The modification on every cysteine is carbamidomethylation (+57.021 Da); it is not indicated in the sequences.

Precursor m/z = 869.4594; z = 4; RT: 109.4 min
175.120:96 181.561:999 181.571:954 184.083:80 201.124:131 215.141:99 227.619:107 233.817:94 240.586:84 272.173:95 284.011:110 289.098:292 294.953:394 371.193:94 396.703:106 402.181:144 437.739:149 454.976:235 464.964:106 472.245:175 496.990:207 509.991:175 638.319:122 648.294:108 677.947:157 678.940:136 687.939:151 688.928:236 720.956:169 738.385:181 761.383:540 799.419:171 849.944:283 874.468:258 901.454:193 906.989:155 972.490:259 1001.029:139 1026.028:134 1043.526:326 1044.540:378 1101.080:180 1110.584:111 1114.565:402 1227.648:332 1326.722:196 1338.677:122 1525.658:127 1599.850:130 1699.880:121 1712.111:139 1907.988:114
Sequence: FTNK[Acetyl]DIICQIISSTITGDVVLAAAYSHELPR (70%) / [Acetyl]-FTNKDIICQIISSTITGDVVLAAAYSHELPR (30%)
Protein: Large ribosomal subunit protein uL18 (RPL5, P26321)
Location: 55-85
Explained peaks, assuming the first: 175.120 (y1); 272.173 (y2); 371.193 (internal-GDVV); 402.181 (internal-ICQ); 437.739 (b7^2); 638.319 (b10^2); 648.294 (b5); 738.385 (y6); 761.383 (b6); 799.419 (y15^2); 849.944 (y16^2); 874.468 (b7); 901.454 (y7); 972.490 (y8); 1043.526 (y9); 1114.565 (y10); 1227.648 (y11); 1326.722 (y12)

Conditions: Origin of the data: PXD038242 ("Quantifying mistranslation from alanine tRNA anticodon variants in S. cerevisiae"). The biological material was derived from Saccharomyces cerevisiae. The sample: material: cells; medium: medium lacking leucine and uracil. The proteins underwent trypsin digestion. Fragmentation by HCD; spectra measured on Orbitrap Eclipse.